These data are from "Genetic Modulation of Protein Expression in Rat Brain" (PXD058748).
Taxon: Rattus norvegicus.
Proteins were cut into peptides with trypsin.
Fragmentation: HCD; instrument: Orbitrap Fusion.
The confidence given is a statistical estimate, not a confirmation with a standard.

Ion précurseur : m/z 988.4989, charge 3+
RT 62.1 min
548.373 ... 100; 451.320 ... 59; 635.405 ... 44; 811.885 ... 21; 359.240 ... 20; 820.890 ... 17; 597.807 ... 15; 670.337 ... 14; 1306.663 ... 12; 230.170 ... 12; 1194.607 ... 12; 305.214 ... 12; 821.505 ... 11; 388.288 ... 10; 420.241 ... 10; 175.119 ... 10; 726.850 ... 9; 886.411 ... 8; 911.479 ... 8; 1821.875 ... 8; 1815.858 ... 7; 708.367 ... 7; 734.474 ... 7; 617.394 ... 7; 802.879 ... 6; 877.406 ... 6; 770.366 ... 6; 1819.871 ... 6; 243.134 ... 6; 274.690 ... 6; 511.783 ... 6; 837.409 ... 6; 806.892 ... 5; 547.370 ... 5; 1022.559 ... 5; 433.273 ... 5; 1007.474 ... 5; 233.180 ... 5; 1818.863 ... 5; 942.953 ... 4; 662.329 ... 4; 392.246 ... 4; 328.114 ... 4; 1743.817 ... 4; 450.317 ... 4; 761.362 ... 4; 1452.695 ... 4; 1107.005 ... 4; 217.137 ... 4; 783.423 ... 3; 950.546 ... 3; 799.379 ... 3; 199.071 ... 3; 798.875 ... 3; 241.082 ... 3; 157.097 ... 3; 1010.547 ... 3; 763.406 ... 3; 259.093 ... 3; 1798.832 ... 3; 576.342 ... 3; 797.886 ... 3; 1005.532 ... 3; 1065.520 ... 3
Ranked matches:
1) (tmtpro)-DRFGLEGDEESTMLEESVSPK(tmtpro): confident, 99%
Calculated mass: 2962.4727 Da
Error: +0.7 ppm
Backbone bonds with an ion: 16 of 20
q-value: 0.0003
From protein: Talin 2 (Tln2, D3ZA84)
Species: Rattus norvegicus
Peak assignments:
451.320 → y1
548.373 → y2
274.690 → y2++
635.405 → y3
734.474 → y4
821.505 → y5
950.546 → y6
420.241 → b1
576.342 → b2
1022.559 → b6
511.783 → b6++
1194.607 → b8
597.807 → b8++
662.329 → b9++
1452.695 → b10
726.850 → b10++
770.366 → b11++
820.890 → b12++
886.411 → b13++
942.953 → b14++
1007.474 → b15++
617.394 → y3-H2O
763.406 → b4-NH3
1005.532 → b6-NH3
761.362 → b11-H2O++
811.885 → b12-H2O++
877.406 → b13-H2O++
1107.005 → b17-NH3++
392.246 → a1
241.082 → internal EE-H2O
243.134 → internal LE
259.093 → internal EE
305.214 → whole tag